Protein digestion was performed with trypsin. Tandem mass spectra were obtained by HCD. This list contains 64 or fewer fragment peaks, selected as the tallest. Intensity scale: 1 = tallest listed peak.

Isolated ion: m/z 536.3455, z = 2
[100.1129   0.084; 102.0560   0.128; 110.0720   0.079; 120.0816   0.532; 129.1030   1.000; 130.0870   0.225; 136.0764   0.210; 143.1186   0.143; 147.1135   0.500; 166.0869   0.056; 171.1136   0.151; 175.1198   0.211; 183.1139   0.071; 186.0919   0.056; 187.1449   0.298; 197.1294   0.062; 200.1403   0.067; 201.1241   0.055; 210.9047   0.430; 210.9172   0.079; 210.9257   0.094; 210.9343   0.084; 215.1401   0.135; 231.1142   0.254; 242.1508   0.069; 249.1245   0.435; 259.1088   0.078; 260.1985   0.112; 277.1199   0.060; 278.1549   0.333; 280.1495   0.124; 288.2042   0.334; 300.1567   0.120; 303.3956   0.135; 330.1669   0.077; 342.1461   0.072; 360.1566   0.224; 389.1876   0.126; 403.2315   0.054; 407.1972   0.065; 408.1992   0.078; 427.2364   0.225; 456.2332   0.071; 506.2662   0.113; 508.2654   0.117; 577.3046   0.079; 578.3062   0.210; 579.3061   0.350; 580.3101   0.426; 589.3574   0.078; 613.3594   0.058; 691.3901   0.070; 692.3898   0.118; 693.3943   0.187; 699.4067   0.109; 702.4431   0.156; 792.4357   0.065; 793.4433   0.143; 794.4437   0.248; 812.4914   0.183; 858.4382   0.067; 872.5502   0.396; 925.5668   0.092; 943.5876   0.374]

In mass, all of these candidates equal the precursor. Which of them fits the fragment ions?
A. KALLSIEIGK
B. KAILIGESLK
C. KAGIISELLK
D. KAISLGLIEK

KAGIISELLK, listed as C. Matches among the b and y ions: 5 for A, 7 for B, 9 for C and 5 for D.

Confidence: firm, 99%
Assignments: 147.1135 = y1, 260.1985 = y2, 589.3574 = y5, 702.4431 = y6, 872.5502 = y8, 943.5876 = y9, 200.1403 = b2, 699.4067 = b7, 812.4914 = b8, 129.1030 = y1-H2O, 130.0870 = y1-NH3, 183.1139 = b2-NH3, 242.1508 = int(AGI), 330.1669 = int(ISE), 102.0560 = imm E